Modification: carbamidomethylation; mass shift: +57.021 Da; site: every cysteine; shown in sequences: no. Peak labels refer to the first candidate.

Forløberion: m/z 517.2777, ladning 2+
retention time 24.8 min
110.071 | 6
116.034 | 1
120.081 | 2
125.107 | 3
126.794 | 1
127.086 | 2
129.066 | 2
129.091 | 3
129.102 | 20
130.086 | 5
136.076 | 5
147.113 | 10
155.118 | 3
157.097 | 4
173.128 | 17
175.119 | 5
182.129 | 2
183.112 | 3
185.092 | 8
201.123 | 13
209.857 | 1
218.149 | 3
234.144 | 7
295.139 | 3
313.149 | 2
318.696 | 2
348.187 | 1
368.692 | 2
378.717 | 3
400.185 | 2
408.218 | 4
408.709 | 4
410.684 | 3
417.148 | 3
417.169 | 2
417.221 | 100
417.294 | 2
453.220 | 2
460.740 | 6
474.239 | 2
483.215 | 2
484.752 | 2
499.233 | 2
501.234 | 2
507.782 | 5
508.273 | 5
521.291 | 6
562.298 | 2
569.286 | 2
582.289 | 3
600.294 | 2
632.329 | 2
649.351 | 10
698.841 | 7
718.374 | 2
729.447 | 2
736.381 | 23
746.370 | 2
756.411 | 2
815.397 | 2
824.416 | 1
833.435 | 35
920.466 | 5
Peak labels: 147.113 y1, 234.144 y2, 521.291 y5, 649.351 y6, 736.381 y7, 368.692 y7(2+), 833.435 y8, 417.221 y8(2+), 920.466 y9, 460.740 y9(2+), 201.123 b2, 600.294 b6, 129.102 y1-H2O, 130.086 y1-NH3, 632.329 y6-NH3, 718.374 y7-H2O, 408.218 y8-H2O(2+), 408.709 y8-NH3(2+), 183.112 b2-H2O, 582.289 b6-H2O, 173.128 a2, 508.273 precursor-H2O(2+), 157.097 internal SP-CO, 185.092 internal SP, 295.139 internal PSQ-H2O, 313.149 internal PSQ, 400.185 internal SPSQ
Ranking:
  LSPSQSTVSK (prob. 99%)
Modifications: none | Elemental formula: C43H76N12O17 | Monoisotopic mass: 1032.5451 Da | Mass error: -4.1 ppm | Explained intensity: 77% | Backbone bonds with an ion: 8 of 9 | Protein match: ATP-dependent RNA helicase (Ddx24, A0A8C2LMX8) | Residues: 202-211

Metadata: Source species: Cricetulus griseus. Sample details: strain: CHO-K1 (monoclonal antibody producing); material: cells; medium: SFM-II; treatment: 37 °C (no shift). The enzyme used for digestion was trypsin. MS/MS on Orbitrap Eclipse, fragmentation by HCD.